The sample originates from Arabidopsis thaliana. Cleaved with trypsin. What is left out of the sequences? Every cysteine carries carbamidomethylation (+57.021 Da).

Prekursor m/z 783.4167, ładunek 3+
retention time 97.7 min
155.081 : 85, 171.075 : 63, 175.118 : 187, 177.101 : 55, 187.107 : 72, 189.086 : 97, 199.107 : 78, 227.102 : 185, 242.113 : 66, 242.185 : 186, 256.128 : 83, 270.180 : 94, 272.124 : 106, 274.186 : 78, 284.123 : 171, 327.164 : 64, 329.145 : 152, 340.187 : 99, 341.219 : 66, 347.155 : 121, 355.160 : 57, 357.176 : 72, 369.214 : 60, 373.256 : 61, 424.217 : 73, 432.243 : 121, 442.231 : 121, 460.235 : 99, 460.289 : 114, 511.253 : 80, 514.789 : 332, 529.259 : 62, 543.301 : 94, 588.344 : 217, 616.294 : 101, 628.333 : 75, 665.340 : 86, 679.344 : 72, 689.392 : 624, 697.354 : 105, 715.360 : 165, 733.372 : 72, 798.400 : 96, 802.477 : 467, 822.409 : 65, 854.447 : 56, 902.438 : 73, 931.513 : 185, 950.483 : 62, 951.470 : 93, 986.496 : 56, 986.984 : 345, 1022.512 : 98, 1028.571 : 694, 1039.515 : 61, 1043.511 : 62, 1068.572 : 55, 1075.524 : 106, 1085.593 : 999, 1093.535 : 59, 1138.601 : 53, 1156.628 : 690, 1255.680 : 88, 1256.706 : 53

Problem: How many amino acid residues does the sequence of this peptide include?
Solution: A total of 24 residues.

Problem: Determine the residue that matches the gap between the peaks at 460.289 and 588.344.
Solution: A gap of 128.055 fits glutamine (Q), residue mass 128.059.

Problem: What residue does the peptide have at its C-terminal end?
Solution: That is arginine (R).

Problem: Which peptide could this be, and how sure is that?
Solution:
* STTGISSVTTGTVAGPEITQSVVR: 99%

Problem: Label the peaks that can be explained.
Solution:
- y1, 175.118
- y2, 274.186
- y3, 373.256
- y4, 460.289
- y5, 588.344
- y6, 689.392
- y7, 802.477
- y8, 931.513
- y9, 1028.571
- y9++, 514.789
- y10, 1085.593
- y10++, 543.301
- y11, 1156.628
- b2, 189.086
- b4, 347.155
- b5, 460.235
- b8, 733.372
- b12, 1093.535
- y10-NH3, 1068.572
- b2-H2O, 171.075
- b3-H2O, 272.124
- b4-H2O, 329.145
- b5-H2O, 442.231
- b6-H2O, 529.259
- b7-H2O, 616.294
- b8-H2O, 715.360
- b12-H2O, 1075.524
- a5, 432.243
- internal-GP, 155.081
- internal-SV, 187.107
- internal-PE-CO, 199.107
- internal-PE, 227.102
- internal-GPE, 284.123
- internal-PEI, 340.187
- internal-AGPE, 355.160

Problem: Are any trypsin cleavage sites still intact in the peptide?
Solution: Missed sites: 0.